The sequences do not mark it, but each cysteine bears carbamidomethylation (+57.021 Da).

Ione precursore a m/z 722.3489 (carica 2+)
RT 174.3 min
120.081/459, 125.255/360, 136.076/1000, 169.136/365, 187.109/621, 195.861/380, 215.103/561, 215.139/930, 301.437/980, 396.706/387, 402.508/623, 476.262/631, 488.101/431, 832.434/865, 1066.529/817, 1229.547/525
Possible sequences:
1) DVYSFLQDMGLR (confidence 0.90)
PTMs: none | Chemical formula: C64H98N16O20S | Theoretical neutral mass: 1442.6864 Da | Mass error: -2.2 ppm | Explained intensity: 50% | Bond coverage: 4 of 11 | Neutral mass: 1442.683 Da
Fragment assignments:
120.081/459 <imm F>, 125.255/360 <unknown>, 136.076/1000 <imm Y>, 169.136/365 <unknown>, 187.109/621 <a2>, 195.861/380 <unknown>, 215.103/561 <b2>, 215.139/930 <unknown>, 301.437/980 <unknown>, 396.706/387 <unknown>, 402.508/623 <unknown>, 476.262/631 <y4>, 488.101/431 <unknown>, 832.434/865 <y7>, 1066.529/817 <y9>, 1229.547/525 <unknown>

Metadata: In terms of species, the sample is from Sus scrofa domesticus. Digestion enzyme: trypsin. The fragmentation method was HCD, and the measurements were made on Q Exactive HF.